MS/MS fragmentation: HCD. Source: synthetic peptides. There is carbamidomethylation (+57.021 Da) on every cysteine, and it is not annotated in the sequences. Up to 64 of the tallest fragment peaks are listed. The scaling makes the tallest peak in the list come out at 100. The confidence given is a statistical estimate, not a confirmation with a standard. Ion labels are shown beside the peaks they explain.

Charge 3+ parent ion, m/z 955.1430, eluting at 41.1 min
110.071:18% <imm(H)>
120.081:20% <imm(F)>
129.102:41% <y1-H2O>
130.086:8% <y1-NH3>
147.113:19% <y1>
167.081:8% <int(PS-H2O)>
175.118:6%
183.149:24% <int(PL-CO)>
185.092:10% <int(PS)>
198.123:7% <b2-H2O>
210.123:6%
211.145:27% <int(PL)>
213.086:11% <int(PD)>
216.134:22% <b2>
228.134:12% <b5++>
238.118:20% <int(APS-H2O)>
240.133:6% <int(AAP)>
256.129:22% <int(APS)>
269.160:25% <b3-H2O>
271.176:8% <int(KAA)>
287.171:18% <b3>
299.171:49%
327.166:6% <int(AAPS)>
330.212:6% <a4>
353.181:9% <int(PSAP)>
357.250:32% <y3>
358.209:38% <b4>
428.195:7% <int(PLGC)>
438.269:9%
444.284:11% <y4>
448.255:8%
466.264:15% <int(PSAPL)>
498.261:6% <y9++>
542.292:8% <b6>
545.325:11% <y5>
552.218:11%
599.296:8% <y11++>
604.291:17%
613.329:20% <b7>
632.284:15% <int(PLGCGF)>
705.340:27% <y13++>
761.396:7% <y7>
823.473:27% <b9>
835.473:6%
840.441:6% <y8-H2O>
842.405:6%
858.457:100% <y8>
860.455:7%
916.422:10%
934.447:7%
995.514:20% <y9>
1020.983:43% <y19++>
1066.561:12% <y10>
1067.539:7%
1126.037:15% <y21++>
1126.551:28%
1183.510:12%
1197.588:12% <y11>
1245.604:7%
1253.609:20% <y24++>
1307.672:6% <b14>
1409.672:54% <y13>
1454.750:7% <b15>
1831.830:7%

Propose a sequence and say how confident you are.
1. SKAAPSAPLPLGCGFPDMAHPSETSPLK	99%

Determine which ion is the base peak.
The ion y8 gives the peak at m/z 858.457; it corresponds to the last 8 residues (PSETSPLK), charge 1+.

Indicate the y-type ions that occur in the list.
y1, y3, y4, y5, y7, y8, y9, y10, y11, y13, y19, y21 and y24.

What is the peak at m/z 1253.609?
That's y24++ at m/z 1253.609, in other words the last 24 residues (PSAPLPLGCGFPDMAHPSETSPLK), charge 2+.

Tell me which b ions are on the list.
b2, b3, b4, b5, b6, b7, b9, b14 and b15.